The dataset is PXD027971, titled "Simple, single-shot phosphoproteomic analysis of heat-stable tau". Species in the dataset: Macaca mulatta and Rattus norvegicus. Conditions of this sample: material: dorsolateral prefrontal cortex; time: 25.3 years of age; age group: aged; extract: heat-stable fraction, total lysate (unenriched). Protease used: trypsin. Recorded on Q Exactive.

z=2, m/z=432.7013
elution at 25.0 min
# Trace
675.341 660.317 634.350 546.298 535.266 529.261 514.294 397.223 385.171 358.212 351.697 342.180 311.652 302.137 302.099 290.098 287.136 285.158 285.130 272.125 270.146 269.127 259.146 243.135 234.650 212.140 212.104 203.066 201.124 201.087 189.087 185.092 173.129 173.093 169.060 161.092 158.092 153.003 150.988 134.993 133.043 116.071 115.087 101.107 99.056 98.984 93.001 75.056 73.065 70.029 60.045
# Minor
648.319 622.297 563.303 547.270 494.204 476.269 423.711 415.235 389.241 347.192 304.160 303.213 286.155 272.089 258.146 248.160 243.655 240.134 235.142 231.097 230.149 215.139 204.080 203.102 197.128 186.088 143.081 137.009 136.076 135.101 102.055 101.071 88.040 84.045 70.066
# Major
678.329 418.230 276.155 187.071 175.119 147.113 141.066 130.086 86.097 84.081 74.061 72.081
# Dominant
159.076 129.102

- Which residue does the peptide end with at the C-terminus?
  K, lysine.

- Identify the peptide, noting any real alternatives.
  DADSSIEK
Certainty: 99%

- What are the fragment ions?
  {"a2": 159.08, "y1-H2O": 129.10, "y1": 147.11, "immonium K-NH3": 84.08, "b2": 187.07, "y6": 678.33, "immonium L/I": 86.10, "y2": 276.16, "y1-NH3": 130.09, "y5": 563.30, "y2-H2O": 258.15, "immonium E-H2O": 84.05, "a1": 88.04, "immonium E": 102.06, "y3": 389.24, "internal-DSS-H2O": 272.09, "y4": 476.27, "immonium S": 60.05, "b2-H2O": 169.06, "internal-DSS": 290.10, "y6-H2O": 660.32, "b3": 302.10, "immonium K": 101.11}